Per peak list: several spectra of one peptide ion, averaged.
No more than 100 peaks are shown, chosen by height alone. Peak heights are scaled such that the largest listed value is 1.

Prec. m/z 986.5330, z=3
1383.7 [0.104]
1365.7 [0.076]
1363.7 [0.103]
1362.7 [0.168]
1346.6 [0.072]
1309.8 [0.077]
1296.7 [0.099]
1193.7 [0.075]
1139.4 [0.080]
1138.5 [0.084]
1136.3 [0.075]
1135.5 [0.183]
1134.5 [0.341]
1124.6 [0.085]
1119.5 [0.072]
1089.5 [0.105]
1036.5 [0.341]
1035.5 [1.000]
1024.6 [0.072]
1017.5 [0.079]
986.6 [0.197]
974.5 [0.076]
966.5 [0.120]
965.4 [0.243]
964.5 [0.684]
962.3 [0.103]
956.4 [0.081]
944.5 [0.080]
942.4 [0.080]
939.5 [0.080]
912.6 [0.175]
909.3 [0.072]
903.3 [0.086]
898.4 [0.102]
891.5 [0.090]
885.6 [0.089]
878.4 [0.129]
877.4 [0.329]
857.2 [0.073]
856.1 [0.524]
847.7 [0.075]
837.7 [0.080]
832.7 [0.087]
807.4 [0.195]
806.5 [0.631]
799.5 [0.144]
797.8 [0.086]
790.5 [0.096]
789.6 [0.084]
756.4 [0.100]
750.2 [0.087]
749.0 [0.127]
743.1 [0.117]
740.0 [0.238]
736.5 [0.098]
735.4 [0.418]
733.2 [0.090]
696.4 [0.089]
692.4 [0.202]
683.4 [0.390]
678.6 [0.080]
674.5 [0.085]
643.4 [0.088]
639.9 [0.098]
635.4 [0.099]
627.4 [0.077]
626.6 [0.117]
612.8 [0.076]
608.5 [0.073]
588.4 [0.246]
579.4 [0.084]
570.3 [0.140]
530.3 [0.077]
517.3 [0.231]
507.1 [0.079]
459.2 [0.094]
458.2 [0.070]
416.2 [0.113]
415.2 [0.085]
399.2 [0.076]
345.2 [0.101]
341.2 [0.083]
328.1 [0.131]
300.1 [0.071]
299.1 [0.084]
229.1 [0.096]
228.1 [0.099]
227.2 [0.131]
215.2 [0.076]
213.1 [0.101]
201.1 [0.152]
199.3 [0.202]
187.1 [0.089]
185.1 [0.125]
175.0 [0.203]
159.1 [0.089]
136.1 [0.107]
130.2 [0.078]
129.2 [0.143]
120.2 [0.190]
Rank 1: LLNSGGFLHGGATASLVDLVASAAFATAGLR - 0.99
Chemical formula: C132H213N37O40
Monoisotopic mass: 2956.5771 Da
Explained intensity: 59%
Stretches of unproven order: S4-H9, G10-A12, T13-A14, G29-L30
Matched peaks:
y1 +R	175.0
y3 +GL	345.2
y4 +A	416.2
y5 +T	517.3
y6 +A	588.4
y7 +F	735.4
y8 +A	806.5
y9 +A	877.4
y10 +S	964.5
y11 +A	1035.5
y12 +V	1134.5
y14 +DL	1362.7
b2 +LL	227.2
b3 +N	341.2
b9	939.5
b12 +GGA	1124.6
b14 +TA	1296.7
b15 +S	1383.7
b15^2	692.4
b16^2 +L	749.0
b18^2 +VD	856.1
b19^2 +L	912.6
b20^2 +V	962.3
y3-NH3	328.1
y4-NH3	399.2
y6-H2O	570.3
y11-H2O	1017.5
b15-H2O	1365.7
b15-H2O^2	683.4
b16-H2O^2	740.0
y7 isotope	736.5
y8 isotope	807.4
y9 isotope	878.4
y10 isotope	965.4
y11 isotope	1036.5
y12 isotope	1135.5
y14 isotope	1363.7

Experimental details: organism=Zea mays. Fragmentation used: HCD. Expect fragment mass errors of up to 0.5 m/z.